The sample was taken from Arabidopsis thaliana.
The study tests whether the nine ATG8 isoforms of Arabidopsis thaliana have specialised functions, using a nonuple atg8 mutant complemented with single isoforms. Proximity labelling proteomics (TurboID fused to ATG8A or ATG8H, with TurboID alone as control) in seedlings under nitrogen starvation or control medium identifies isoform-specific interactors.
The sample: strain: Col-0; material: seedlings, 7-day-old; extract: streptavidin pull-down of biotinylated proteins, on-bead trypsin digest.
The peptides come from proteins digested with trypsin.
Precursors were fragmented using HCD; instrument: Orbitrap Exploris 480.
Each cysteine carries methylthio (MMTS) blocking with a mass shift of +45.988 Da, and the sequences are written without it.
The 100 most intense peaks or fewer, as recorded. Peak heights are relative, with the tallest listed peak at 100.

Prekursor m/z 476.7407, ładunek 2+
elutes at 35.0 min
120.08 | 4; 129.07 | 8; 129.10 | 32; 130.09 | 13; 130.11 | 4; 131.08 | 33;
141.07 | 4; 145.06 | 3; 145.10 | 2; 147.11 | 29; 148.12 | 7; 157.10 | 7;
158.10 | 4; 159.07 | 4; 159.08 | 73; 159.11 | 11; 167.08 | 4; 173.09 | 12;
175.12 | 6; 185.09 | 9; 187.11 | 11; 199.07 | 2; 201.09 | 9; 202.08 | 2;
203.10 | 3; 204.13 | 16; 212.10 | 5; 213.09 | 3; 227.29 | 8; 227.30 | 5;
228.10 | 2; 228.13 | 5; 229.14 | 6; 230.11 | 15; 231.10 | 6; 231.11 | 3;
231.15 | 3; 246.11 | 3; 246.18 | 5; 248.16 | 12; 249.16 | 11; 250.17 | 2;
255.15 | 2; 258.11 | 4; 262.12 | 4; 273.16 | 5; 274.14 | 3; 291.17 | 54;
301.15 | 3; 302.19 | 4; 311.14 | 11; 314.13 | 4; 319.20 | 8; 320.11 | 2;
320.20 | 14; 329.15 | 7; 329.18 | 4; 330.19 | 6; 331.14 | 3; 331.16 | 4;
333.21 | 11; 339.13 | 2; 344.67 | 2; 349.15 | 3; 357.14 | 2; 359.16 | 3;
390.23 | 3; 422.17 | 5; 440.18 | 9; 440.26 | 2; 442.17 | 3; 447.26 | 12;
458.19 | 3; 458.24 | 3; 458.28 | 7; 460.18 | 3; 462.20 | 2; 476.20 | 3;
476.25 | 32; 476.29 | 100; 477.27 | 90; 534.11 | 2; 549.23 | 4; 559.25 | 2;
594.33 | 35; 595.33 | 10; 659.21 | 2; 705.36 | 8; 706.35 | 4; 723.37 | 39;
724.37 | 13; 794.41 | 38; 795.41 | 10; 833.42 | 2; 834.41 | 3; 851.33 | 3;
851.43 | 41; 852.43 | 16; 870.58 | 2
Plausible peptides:
1. TGAEFNSVK (confident, 99%)
PTMs: none
Calculated mass: 951.4662 Da
Bonds covered: 8 of 8
Order not fixed by the main ion series: none
Fragment annotation: 120.08: imm(F) | 129.07: internal GA | 129.10: y1-H2O | 130.09: y1-NH3 | 130.11: y1-H2O M+1 | 131.08: a2 | 141.07: b2-H2O | 147.11: y1 | 148.12: y1 M+1 | 159.08: b2 | 159.11: internal SV-CO | 173.09: internal AE-CO | 187.11: internal SV | 201.09: internal AE | 202.08: internal NS | 212.10: b3-H2O | 230.11: b3 | 246.18: y2 | 258.11: internal GAE | 262.12: internal FN | 301.15: internal NSV | 331.14: internal FNS-H2O | 331.16: a4 | 333.21: y3 | 349.15: internal FNS | 359.16: b4 | 447.26: y4 | 462.20: internal AEFN | 594.33: y5 | 595.33: y5 M+1 | 705.36: y6-H2O | 723.37: y6 | 724.37: y6 M+1 | 794.41: y7 | 795.41: y7 M+1 | 833.42: y8-H2O | 834.41: y8-NH3 | 851.43: y8 | 852.43: y8 M+1